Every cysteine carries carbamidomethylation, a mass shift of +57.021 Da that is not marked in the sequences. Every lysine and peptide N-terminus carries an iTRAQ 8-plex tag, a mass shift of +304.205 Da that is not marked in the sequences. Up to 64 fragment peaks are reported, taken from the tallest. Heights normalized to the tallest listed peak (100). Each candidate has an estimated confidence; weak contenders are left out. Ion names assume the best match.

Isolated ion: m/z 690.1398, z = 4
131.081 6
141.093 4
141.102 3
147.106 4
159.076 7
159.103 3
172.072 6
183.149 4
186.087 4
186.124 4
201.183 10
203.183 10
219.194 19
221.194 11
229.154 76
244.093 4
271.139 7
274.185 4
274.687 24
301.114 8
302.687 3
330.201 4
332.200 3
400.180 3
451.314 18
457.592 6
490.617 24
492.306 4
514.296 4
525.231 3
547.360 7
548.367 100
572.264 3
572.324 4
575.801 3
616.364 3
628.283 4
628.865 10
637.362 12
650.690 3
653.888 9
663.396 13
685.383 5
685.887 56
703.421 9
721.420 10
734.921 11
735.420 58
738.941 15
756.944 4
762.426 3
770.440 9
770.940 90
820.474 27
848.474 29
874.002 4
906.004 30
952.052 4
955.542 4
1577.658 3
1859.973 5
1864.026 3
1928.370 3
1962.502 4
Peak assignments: y2 (548.367), b8(2+) (770.940), b7(2+) (735.420), b6(2+) (685.887), b11(2+) (906.004), y5 (848.474), b9(2+) (820.474), y2(2+) (274.687), y1 (451.314), y3 (663.396), b5(2+) (628.865), int GQD (301.114), int VGN (271.139), int GN (172.072), y11-18(2+) (685.383), int GQ (186.087), b3(2+) (492.306), b4(2+) (572.324), int QD (244.093), b12(2+) (955.542), y3(2+) (332.200), int VGQD (400.180), b8-17(2+) (762.426)
Ranking: {"KVM[Oxidation]CLNVAVGNVGQDPK": 0.99}
Mods: oxidation on M3; Formula: C98[13C]21H205N32[15N]3O34S2; Theoretical neutral mass: 2756.5445 Da; Matched intensity: 60%; Cleavages seen: 12 of 16; Measured neutral mass: 2756.530 Da; Stretches of unproven order: K1-M3, G10-N11, G13-Q14

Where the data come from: The material is from Phaeodactylum tricornutum. Recorded for this sample: material: cells; fraction: fraction 3. For these measurements the instrument was LTQ Orbitrap Velos.